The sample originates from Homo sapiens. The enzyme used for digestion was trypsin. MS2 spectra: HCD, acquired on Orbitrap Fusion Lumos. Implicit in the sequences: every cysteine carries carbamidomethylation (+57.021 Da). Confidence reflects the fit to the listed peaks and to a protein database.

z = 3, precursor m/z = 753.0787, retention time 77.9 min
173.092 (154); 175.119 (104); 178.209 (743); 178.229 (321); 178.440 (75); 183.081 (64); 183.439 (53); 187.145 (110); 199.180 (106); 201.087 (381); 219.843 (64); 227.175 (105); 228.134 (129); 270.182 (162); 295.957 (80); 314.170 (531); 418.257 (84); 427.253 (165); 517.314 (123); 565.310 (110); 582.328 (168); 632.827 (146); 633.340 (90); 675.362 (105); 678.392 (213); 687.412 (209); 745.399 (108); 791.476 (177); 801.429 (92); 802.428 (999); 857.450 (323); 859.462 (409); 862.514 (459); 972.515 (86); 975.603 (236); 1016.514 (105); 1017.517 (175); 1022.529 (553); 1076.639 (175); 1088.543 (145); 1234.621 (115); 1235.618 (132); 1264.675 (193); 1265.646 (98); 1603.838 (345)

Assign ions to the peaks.
175.119 is y1 +R, 517.314 is y4 +QLT, 687.412 is y6 +GI, 802.428 is y7 +D, 859.462 is y8 +G, 1022.529 is y9 +Y, 1264.675 is y10 +K(gg), 632.827 is y10²⁺, 1603.838 is y13 +PEL, 972.515 is y16²⁺ +IVQ, 201.087 is b2 +AE, 314.170 is b3 +L, 427.253 is b4 +I, 745.399 is y12-NH3²⁺, 857.450 is y14-H2O²⁺, 173.092 is a2, 199.180 is LI-CO internal, 227.175 is LI internal, 228.134 is VQ internal, 582.328 is PELK(gg) internal

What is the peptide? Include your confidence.
AELIVQPELK(gg)YGDGIQLTR
ID confidence: 0.99